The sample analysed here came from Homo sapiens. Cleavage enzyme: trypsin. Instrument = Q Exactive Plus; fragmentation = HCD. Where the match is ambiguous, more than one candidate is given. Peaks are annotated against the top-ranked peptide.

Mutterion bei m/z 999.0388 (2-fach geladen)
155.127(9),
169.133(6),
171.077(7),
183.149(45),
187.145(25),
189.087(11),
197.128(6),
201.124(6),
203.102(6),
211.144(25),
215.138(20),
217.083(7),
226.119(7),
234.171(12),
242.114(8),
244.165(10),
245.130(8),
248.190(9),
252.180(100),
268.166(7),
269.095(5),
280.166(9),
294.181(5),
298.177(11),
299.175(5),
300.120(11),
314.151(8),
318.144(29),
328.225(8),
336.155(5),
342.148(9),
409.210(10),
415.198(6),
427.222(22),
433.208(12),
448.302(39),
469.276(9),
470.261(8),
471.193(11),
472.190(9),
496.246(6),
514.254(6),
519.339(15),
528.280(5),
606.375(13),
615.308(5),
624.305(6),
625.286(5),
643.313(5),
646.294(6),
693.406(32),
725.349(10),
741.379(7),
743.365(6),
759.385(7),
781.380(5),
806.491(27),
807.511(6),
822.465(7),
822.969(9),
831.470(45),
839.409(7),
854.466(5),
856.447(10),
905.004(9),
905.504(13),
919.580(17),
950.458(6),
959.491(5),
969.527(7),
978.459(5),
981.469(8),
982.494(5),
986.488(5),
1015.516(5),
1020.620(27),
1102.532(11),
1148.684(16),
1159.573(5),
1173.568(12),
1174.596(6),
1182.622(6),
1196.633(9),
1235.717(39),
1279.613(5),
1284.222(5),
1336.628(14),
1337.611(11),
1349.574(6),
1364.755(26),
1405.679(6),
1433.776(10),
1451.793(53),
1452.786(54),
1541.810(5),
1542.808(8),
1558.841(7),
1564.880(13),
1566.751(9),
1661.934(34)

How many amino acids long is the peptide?
Peptide length = 19 residues.

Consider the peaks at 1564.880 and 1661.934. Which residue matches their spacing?
With a residue mass of 97.053, proline (P) matches the gap of 97.054.

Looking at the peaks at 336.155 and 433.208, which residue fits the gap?
The separation is 97.053, consistent with proline (P) at residue mass 97.053.

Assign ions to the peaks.
252.18 y2, 1452.79 y14 isotope, 1451.79 y14, 183.15 PL-CO internal, 831.47 y16²⁺, 448.30 y4, 1235.72 y12, 1661.93 y16, 693.41 y7, 318.14 b3-H2O, 806.49 y8, 1020.62 y10, 1364.76 y13, 211.14 PL internal, 187.15 TL-CO internal, 427.22 PLSE internal, 215.14 TL internal, 919.58 y9, 1148.68 y11, 519.34 y5, 606.38 y6, 1564.88 y15, 905.50 y17²⁺ isotope, 234.17 y2-H2O, 433.21 b4, 1173.57 b11-H2O, 298.18 PLS internal, 189.09 b2, 1433.78 y14-H2O, 905.00 y17²⁺, 280.17 PLS-H2O internal, 155.13 y1, 822.97 y16-NH3²⁺, 328.23 TLL internal, 245.13 FP internal, 171.08 b2-H2O, 822.47 y16-H2O²⁺, 268.17 APV internal, 217.08 SE internal, 415.20 b4-H2O, 201.12 LS internal, 169.13 PV-CO internal, 197.13 PV internal, 514.25 PLSES internal, 336.16 b3, 528.28 b5-H2O, 615.31 b6-H2O, 294.18 PVP internal

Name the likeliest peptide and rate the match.
TSFPLSESQTLLSSAPVPK[Label:13C(6)15N(2)]
Assignment confidence: 0.99

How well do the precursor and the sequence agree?
With a calculated m/z of 999.0377, the error comes to +1.1 ppm.